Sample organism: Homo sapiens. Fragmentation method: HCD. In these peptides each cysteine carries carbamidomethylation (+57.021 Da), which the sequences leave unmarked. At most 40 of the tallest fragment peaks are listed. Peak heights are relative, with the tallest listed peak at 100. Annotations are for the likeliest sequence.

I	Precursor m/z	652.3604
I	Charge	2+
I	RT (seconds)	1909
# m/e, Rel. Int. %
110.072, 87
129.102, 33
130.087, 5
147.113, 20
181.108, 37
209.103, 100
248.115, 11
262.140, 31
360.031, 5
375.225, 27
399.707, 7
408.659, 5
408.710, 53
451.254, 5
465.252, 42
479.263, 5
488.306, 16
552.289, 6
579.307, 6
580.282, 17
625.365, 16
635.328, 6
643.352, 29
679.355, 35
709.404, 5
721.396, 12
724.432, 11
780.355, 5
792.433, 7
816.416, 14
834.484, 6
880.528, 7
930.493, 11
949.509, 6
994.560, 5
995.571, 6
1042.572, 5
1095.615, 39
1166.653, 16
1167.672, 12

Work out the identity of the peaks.
147.11: y1 +K
262.14: y2 +D
375.23: y3 +I
488.31: y4 +L
625.37: y5 +H
724.43: y6 +V
880.53: y8 +GV
994.56: y9 +N
1095.62: y10 +T
1166.65: y11 +A
209.10: b2 +HA
580.28: b6
679.36: b7 +V
816.42: b8 +H
408.71: b8(2+)
465.25: b9(2+) +L
1042.57: b10 +I
579.31: b11(2+) +D
129.10: y1-H2O
130.09: y1-NH3
399.71: b8-H2O(2+)
181.11: a2
552.29: a6
643.35: precursor-H2O(2+)
479.26: internal-HLID
110.07: H immonium

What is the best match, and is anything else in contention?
{"HATNGVVHLIDK": "99%"}

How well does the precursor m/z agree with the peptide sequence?
Calculated m/z 652.3595 implies an error of +1.4 ppm.

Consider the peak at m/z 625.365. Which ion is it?
m/z 625.365: y5, the last 5 residues (HLIDK), charge 1+.